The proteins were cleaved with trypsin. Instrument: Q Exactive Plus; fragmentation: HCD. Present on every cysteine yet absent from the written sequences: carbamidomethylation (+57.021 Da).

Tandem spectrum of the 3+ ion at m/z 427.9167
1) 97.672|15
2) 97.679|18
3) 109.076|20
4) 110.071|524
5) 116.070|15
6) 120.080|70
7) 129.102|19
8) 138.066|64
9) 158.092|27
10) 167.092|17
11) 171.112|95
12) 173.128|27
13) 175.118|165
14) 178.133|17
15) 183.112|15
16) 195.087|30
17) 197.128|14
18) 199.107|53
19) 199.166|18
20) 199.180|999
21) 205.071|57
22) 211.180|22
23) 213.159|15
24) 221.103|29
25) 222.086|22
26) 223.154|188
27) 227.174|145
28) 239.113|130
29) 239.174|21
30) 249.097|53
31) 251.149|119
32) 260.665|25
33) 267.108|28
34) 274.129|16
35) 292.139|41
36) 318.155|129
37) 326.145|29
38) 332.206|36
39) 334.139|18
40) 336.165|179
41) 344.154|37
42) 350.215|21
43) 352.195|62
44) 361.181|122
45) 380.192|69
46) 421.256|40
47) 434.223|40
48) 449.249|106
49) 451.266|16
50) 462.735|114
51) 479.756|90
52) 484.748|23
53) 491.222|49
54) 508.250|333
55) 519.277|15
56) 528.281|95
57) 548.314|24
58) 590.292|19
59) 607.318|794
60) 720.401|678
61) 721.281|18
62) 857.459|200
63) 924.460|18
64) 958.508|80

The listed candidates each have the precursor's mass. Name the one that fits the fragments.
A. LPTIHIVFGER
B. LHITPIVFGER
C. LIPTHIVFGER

Answer C: LIPTHIVFGER. Ion types: b and y; matched: 6 for A, 6 for B and 10 for C.

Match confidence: 0.99
Peak annotations: y1 +R (175.118), y3 +GE (361.181), y4 +F (508.250), y5 +V (607.318), y6 +I (720.401), y7 +H (857.459), y8 +T (958.508), y8^2 (479.756), y9^2 +P (528.281), b2 +LI (227.174), y1-NH3 (158.092), y3-NH3 (344.154), y4-NH3 (491.222), y5-NH3 (590.292), y6-NH3^2 (352.195), y9-H2O^2 (519.277), a2 (199.180), int PT-CO (171.112), int PT (199.107), int IV (213.159), int TH-H2O (221.103), int HI-CO (223.154), int TH (239.113), int HI (251.149), int PTH-H2O (318.155), int FGE (334.139), int PTH (336.165), int HIV (350.215), int IPTH (449.249), int THIV (451.266), int PTHIV (548.314), immonium H (110.071), immonium F (120.080)